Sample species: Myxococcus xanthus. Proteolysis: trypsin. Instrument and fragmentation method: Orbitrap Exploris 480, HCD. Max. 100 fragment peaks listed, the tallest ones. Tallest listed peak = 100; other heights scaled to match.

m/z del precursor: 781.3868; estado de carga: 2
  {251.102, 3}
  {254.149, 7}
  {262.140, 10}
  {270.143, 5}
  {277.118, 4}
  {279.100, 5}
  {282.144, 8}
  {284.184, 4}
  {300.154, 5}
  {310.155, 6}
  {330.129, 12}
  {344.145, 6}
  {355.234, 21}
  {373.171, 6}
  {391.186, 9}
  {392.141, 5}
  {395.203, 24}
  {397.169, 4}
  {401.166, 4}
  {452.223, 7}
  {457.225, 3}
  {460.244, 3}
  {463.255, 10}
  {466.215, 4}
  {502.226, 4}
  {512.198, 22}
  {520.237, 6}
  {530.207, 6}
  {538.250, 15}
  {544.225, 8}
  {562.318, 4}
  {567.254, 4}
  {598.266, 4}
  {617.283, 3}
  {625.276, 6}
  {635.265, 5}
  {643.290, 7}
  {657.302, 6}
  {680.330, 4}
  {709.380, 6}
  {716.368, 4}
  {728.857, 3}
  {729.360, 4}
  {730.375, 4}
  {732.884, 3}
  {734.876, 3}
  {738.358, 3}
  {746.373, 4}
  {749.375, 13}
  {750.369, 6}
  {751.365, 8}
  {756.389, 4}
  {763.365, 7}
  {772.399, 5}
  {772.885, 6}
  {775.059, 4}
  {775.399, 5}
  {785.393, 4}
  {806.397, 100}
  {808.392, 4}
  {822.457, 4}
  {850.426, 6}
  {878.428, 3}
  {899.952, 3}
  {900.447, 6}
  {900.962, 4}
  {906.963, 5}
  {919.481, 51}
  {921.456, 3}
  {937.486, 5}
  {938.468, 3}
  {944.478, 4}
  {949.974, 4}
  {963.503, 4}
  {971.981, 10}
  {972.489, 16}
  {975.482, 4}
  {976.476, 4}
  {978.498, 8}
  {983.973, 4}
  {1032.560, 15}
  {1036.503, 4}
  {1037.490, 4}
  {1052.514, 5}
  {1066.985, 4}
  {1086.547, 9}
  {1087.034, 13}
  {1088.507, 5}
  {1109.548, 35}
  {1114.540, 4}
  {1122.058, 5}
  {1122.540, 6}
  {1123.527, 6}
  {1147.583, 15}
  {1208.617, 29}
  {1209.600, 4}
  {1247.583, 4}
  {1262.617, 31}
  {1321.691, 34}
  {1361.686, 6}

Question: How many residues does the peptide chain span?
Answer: 12 residues long.

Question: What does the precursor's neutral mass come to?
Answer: That works out to 1560.759 Da: (m/z − 1.00728) × 2.

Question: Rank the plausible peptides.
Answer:
1. EAVDDLLGK(+226.08)YGR, very likely

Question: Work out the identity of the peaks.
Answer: {"y5": 806.397, "y6": 919.481, "y9": 1262.617, "y3": 395.203, "b5-H2O": 512.198, "y7": 1032.560, "y8": 1147.583, "y4": 749.375, "internal-VDD": 330.129, "b3-H2O": 282.144, "b6": 643.290, "b6-H2O": 625.276, "y10": 1361.686, "b5": 530.207, "b10-NH3²⁺": 657.302, "internal-DDL": 344.145, "b3": 300.154, "b4-H2O": 397.169, "internal-AVDD": 401.166, "b7-H2O": 738.358, "y6²⁺": 460.244}

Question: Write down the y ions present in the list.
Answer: y3, y4, y5, y6, y7, y8, y9 and y10.